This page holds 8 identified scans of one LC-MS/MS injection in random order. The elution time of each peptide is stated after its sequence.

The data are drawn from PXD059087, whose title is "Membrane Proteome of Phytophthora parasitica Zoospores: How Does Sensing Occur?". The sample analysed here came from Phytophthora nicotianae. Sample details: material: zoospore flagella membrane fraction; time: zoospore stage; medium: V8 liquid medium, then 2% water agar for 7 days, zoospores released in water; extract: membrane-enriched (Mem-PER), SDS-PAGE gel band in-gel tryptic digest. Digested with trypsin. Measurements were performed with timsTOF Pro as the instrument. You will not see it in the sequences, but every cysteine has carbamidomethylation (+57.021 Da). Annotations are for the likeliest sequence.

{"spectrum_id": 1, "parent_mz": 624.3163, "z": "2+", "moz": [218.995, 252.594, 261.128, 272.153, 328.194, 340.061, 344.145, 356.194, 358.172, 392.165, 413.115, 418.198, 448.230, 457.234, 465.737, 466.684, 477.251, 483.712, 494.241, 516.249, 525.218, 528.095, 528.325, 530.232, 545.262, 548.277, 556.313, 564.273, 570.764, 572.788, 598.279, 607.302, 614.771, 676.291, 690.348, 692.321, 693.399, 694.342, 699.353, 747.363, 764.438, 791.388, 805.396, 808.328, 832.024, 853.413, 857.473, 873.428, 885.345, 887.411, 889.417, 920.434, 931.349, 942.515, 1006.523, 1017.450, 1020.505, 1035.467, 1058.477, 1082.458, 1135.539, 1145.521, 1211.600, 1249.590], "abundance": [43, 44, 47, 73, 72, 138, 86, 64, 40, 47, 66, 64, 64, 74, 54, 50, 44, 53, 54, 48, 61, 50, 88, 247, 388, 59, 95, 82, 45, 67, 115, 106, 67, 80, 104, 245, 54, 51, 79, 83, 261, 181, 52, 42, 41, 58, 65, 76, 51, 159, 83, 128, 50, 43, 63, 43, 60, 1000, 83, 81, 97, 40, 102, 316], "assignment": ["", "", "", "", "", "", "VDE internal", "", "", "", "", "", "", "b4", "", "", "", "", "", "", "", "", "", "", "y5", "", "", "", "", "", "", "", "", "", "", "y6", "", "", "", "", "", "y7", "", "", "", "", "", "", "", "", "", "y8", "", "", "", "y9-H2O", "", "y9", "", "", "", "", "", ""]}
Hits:
1. LVDEVFPN(+0.98)GEK (0.90)
Recorded at 24.8 min

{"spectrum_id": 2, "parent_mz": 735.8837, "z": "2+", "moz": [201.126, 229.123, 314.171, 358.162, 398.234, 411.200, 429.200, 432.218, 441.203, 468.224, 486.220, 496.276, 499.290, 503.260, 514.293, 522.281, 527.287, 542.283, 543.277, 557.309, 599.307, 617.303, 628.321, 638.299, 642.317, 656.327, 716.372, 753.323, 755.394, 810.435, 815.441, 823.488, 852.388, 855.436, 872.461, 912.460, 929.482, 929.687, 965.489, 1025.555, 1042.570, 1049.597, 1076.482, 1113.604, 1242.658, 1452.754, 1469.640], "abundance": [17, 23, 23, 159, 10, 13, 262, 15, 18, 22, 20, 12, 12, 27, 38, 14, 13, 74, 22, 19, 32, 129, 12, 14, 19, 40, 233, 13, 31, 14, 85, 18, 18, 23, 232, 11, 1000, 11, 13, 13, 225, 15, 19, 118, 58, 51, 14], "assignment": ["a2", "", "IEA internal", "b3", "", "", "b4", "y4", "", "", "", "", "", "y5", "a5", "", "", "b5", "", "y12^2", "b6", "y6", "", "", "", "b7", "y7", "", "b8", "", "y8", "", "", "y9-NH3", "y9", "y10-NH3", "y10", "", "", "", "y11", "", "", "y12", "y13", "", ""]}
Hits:
1. DIEAIGGVVNAQ(+0.98)AGR (0.95)
Recorded at 29.0 min

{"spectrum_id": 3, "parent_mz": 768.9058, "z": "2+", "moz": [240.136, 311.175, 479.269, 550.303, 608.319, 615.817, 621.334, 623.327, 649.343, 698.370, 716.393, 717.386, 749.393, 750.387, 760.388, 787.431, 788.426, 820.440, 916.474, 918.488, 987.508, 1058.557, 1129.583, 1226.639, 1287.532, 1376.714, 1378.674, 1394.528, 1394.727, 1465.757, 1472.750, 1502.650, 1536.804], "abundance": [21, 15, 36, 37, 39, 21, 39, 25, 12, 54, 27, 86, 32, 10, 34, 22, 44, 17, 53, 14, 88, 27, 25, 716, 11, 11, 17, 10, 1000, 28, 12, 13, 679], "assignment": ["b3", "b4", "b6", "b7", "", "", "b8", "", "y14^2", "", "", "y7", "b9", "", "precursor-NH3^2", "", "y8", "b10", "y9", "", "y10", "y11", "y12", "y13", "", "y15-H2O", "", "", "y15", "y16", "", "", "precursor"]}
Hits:
1. AAPAPAAAQAPAQ(+0.98)TTAK (0.85)
2. something else (0.15)
Recorded at 10.8 min

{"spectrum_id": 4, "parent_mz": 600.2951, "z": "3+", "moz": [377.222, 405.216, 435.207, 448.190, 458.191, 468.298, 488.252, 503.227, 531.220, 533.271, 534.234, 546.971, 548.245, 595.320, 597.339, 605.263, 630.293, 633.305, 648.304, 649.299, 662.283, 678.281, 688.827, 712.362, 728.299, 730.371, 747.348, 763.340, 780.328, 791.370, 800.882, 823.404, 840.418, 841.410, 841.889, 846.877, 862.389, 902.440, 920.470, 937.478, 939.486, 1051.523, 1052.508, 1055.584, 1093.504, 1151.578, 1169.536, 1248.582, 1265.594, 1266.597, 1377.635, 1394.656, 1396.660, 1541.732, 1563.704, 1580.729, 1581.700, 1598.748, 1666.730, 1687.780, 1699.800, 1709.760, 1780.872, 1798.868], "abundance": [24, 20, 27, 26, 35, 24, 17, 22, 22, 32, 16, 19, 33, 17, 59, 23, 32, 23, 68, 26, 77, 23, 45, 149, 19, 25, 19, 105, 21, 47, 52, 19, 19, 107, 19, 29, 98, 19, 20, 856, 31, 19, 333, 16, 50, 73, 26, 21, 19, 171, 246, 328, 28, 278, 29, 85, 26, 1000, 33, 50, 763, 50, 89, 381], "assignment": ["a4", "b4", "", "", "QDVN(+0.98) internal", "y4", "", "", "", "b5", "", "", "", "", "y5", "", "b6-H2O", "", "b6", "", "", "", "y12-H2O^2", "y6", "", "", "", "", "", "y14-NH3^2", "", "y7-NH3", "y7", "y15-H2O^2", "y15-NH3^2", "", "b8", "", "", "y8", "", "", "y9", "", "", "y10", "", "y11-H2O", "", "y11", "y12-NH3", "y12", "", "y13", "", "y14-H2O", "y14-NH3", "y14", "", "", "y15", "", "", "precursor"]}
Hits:
1. VTGFQDVN(+0.98)PQDEHALK (0.98)
Recorded at 20.2 min

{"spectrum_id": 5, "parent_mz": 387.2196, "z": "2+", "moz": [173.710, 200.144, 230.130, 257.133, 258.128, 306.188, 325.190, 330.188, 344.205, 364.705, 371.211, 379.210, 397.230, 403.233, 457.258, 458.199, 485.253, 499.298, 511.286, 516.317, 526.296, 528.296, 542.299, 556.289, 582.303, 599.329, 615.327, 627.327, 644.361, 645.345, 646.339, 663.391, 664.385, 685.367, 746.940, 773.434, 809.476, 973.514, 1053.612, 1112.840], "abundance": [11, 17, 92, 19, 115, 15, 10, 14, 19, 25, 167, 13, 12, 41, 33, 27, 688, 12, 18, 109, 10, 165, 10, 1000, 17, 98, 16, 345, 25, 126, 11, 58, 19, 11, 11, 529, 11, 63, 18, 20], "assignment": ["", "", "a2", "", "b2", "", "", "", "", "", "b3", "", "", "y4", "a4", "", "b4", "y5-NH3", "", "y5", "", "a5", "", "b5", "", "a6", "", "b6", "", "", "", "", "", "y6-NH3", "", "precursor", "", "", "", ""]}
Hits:
1. AWLNAAK (0.90)
Recorded at 29.7 min

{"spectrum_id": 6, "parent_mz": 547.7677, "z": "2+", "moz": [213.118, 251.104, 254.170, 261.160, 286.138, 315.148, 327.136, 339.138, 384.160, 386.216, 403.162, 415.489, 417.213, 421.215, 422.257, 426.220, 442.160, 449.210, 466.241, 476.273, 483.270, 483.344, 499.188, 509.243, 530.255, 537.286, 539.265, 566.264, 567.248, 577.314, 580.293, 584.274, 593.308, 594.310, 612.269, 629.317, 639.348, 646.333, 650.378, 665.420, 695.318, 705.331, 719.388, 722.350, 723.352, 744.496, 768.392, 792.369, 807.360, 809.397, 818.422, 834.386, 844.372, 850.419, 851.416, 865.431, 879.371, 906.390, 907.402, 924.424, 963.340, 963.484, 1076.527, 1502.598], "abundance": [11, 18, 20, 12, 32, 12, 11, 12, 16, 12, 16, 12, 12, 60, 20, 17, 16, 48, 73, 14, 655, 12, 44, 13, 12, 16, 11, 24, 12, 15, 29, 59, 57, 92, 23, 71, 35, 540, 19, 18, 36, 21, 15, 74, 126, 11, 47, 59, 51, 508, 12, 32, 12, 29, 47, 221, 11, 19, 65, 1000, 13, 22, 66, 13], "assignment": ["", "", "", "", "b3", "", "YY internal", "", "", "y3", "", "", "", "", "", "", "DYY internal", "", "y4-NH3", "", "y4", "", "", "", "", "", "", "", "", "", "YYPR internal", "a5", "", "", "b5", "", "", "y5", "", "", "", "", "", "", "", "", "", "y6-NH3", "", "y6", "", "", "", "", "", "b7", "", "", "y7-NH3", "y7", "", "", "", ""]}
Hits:
1. GIDYYPRPN (0.99)
Recorded at 17.1 min

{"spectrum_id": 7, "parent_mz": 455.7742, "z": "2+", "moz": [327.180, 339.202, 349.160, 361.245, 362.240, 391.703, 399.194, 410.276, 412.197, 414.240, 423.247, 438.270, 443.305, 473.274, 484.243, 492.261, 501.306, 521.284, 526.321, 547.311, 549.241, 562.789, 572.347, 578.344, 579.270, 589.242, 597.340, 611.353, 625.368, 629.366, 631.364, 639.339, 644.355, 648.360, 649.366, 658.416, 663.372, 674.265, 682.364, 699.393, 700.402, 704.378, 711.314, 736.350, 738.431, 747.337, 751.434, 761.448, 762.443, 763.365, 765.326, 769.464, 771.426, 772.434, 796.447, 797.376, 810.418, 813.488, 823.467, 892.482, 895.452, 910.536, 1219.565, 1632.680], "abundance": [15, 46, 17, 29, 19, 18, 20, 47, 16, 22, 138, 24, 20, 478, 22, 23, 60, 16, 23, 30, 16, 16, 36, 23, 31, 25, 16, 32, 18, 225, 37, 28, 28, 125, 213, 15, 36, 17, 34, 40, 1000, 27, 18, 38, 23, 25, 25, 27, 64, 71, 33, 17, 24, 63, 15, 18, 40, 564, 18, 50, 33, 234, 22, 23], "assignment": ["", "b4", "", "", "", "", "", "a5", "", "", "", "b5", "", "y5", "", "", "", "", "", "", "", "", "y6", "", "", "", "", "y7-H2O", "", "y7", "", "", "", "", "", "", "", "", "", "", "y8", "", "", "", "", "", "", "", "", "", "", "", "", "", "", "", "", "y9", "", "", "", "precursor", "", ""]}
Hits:
1. PLAGVPGTAK (0.99)
Recorded at 13.3 min

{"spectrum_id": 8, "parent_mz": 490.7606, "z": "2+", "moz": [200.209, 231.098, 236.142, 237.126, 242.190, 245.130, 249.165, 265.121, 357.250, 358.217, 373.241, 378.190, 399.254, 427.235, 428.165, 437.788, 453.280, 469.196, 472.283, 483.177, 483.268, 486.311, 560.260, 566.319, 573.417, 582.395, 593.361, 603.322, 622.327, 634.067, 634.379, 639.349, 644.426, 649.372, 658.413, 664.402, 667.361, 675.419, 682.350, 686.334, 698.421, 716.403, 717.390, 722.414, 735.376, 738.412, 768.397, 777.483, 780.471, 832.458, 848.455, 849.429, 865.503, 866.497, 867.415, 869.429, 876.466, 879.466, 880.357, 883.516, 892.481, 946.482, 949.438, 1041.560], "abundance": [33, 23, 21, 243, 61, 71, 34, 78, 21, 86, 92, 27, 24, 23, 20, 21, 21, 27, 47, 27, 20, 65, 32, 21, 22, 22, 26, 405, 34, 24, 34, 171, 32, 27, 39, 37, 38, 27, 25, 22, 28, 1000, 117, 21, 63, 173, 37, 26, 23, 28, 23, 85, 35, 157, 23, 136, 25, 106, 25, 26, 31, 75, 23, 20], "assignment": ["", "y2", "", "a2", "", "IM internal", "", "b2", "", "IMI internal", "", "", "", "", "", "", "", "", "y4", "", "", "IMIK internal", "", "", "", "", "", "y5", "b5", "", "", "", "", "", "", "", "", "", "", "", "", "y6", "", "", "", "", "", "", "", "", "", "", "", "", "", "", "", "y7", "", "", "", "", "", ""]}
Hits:
1. TYIMIKPD (0.99)
Recorded at 22.7 min